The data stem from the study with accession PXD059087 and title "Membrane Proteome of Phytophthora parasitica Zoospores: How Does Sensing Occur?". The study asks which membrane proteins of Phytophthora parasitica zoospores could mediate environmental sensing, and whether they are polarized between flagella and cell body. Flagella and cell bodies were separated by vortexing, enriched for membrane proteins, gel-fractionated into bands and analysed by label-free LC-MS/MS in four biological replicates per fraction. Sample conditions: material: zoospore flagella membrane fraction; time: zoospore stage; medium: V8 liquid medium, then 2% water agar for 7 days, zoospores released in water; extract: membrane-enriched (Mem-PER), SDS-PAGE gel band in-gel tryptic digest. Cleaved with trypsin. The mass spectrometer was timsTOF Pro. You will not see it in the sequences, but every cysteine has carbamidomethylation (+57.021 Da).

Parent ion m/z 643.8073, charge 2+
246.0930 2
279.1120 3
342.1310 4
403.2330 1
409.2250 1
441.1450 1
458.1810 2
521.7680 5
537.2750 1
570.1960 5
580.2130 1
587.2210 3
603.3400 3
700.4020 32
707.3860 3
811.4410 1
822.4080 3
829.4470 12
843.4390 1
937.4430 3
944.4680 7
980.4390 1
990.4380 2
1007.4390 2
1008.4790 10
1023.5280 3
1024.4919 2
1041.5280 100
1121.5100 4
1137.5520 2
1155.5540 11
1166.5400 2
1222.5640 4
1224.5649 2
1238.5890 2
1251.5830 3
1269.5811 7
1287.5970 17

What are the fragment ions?
403.2330	y(3)+
603.3400	y(5)+
700.4020	y(6)+
829.4470	y(7)+
944.4680	y(8)+
1041.5280	y(9)+
1155.5540	y(10)+
246.0930	b(2)+
458.1810	b(4)+
587.2210	b(5)+
811.4410	y(7)-H2O+
1023.5280	y(9)-H2O+
1024.4919	y(9)-NH3+
1137.5520	y(10)-H2O+
441.1450	b(4)-NH3+
570.1960	b(5)-NH3+
980.4390	b(9)-NH3+
342.1310	PDE internal

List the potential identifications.
MNPDEPSLIDR (99%)
Likely also present: MM[Oxidation]ADDGLQSFR, 2+, precursor 643.78. Ions: y(3)+ 409.2250, y(6)+ 707.3860, y(8)+ 937.4430, y(9)+ 1008.4790